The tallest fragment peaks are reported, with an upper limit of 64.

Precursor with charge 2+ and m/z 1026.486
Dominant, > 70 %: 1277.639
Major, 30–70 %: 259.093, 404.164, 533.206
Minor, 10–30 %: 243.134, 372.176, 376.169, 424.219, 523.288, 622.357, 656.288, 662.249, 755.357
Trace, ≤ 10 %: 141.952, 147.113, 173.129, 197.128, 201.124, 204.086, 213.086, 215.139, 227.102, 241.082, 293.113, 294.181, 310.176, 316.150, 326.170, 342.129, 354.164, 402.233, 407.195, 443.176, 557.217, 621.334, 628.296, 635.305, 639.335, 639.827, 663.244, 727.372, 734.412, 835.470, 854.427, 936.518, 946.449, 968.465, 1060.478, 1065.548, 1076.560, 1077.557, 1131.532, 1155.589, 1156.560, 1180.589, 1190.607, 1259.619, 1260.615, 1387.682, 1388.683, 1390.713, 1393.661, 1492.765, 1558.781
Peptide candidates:
  C(pyrocam)FIEEIPDETNVVVNYK (0.70)
  another sequence or form (0.30)
Neutral mass: 2050.957 Da
Marked peaks: y1 at 147.113 | PD internal at 213.086 | IE-CO internal at 215.139 | EE-H2O internal at 241.082 | IE internal at 243.134 | EE internal at 259.093 | y2 at 310.176 | IPD internal at 326.170 | PDE internal at 342.129 | IEE-H2O internal at 354.164 | IEE internal at 372.176 | a3 at 376.169 | b3 at 404.164 | y3-NH3 at 407.195 | y3 at 424.219 | PDET internal at 443.176 | y4 at 523.288 | b4 at 533.206 | PDETN internal at 557.217 | y5 at 622.357 | PDETNV internal at 656.288 | b5 at 662.249 | y7 at 835.470 | y8 at 936.518 | y9 at 1065.548 | y10 at 1180.589 | y11-H2O at 1259.619 | y11-NH3 at 1260.615 | y11 at 1277.639 | y12 at 1390.713

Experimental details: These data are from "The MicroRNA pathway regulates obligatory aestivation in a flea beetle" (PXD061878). The origin of the sample is Psylliodes chrysocephalus. Experimental condition: material: whole body, adult females (pool of 4). Cleaved with trypsin. Mass spectrometer: Q Exactive. Fragmentation method: HCD.